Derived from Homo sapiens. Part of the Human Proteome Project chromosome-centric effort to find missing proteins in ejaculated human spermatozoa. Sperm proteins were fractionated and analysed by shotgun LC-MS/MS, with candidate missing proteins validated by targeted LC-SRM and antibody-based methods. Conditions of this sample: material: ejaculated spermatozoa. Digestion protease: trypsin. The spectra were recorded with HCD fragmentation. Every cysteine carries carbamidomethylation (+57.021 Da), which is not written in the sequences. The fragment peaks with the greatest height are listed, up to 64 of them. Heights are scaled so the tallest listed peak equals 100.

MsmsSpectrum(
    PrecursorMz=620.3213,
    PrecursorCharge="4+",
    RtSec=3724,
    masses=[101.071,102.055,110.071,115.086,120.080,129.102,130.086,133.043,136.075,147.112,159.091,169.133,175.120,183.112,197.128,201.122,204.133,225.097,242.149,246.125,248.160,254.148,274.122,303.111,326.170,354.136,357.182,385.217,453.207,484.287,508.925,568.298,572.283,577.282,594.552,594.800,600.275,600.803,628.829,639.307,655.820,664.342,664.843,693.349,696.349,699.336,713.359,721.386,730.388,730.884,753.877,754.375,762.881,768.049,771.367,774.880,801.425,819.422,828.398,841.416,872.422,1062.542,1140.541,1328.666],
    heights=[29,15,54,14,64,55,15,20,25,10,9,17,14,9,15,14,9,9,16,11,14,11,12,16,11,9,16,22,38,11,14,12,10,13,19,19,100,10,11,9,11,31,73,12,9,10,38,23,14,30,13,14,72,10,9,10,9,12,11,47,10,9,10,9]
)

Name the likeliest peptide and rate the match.
HSEVFLQLPVEHNFAM[+15.9949]VVHTK
How sure: confident, 99%

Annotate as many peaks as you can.
Imm-Q 101.071
Imm-E 102.055
Imm-H 110.071
Imm-F 120.080
y1-H2O 129.102
y1-NH3 130.086
y1 147.112
internal-PV-CO 169.133
internal-PV 197.128
b2 225.097
internal-LQ 242.149
y2 248.160
internal-PVE 326.170
b3 354.136
b6++ 357.182
y3 385.217
b4 453.207
y4 484.287
y13+++ 508.925
a5 572.283
b5 600.275
y11-H2O++ 655.820
b6 713.359
y6 730.388
y13-CH4SO++ 730.884
y13-H2O++ 753.877
y13-NH3++ 754.375
y13++ 762.881
y7 801.425
y14++ 819.422
b7 841.416
y9 1062.542

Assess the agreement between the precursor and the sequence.
Calculated m/z: 620.3204; error: +1.4 ppm.

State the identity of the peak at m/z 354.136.
Ion: b3. m/z: 354.136. Corresponds to the first 3 residues (HSE), charge 1+.

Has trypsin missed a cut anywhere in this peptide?
Missed sites: 0.

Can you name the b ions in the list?
b2, b3, b4, b5, b6 and b7.